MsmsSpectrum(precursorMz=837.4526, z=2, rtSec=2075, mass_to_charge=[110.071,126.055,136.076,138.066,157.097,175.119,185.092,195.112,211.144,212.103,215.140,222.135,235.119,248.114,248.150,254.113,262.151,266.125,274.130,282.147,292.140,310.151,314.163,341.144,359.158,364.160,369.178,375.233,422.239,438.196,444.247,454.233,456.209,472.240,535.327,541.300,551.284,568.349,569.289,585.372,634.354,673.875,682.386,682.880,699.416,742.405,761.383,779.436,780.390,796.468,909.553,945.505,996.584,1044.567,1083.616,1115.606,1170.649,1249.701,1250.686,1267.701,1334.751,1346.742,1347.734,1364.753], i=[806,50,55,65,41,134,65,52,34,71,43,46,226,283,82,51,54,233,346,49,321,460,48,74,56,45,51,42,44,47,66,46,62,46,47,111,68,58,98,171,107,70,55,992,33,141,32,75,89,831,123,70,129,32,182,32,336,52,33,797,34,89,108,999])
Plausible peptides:
* ATHPPSSSLPNPLLSR: 99%
Mods: none
Share of listed intensity explained: 79%
Observed mass: 1672.891 Da
Order taken from the database: A1-H3, P12-L13
Identified fragments: [(110.07, "H immonium"), (157.10, "internal PS-CO"), (175.12, "y1"), (185.09, "internal PS"), (195.11, "internal PP"), (211.14, "internal LP"), (212.10, "internal PN"), (235.12, "internal HP"), (262.15, "y2"), (282.15, "internal PPS"), (292.14, "b3-H2O"), (310.15, "b3"), (359.16, "internal PSSS"), (369.18, "internal PPSS"), (375.23, "y3"), (422.24, "internal LPNP"), (456.21, "internal PPSSS"), (472.24, "internal PSSSL"), (535.33, "internal PNPLL"), (568.35, "y5-NH3"), (585.37, "y5"), (634.35, "y12²⁺"), (673.88, "y13-H2O²⁺"), (682.39, "y6-NH3"), (682.88, "y13²⁺"), (699.42, "y6"), (742.41, "y14-H2O²⁺"), (779.44, "y7-NH3"), (796.47, "y7"), (909.55, "y8"), (996.58, "y9"), (1083.62, "y10"), (1170.65, "y11"), (1249.70, "y12-H2O"), (1267.70, "y12"), (1346.74, "y13-H2O"), (1347.73, "y13-NH3"), (1364.75, "y13")]

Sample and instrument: Experimental condition: run type: standard. Peptides were fragmented with HCD. The peptides are synthetic standards.